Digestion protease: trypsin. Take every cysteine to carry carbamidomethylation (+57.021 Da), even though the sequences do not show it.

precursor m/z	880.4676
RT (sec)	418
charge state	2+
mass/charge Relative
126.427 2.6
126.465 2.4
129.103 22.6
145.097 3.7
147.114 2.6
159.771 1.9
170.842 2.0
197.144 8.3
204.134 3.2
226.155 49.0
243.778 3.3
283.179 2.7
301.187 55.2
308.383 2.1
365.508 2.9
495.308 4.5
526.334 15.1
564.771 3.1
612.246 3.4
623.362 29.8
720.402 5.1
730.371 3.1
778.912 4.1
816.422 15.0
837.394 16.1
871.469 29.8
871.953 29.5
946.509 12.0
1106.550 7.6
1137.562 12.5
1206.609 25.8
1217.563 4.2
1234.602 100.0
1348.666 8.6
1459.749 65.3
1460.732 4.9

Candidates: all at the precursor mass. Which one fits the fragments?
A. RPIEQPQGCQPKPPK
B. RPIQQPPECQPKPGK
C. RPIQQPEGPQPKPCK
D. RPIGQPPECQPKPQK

B.

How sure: 99%
Labelled peaks: 147.114: y1 +K, 204.134: y2 +G, 301.187: y3 +P, 526.334: y5 +PK, 1137.562: y10, 495.308: b4, 623.362: b5 +Q, 720.402: b6 +P, 946.509: b8 +PE, 1106.550: b9 +C, 1234.602: b10 +Q, 1459.749: b12 +PK, 730.371: b12²⁺, 778.912: b13²⁺ +P, 129.103: y1-H2O, 283.179: y3-H2O, 1217.563: b10-NH3, 1206.609: a10, 871.469: precursor-H2O²⁺, 871.953: precursor-NH3²⁺, 226.155: internal-PK, 612.246: internal-PPECQ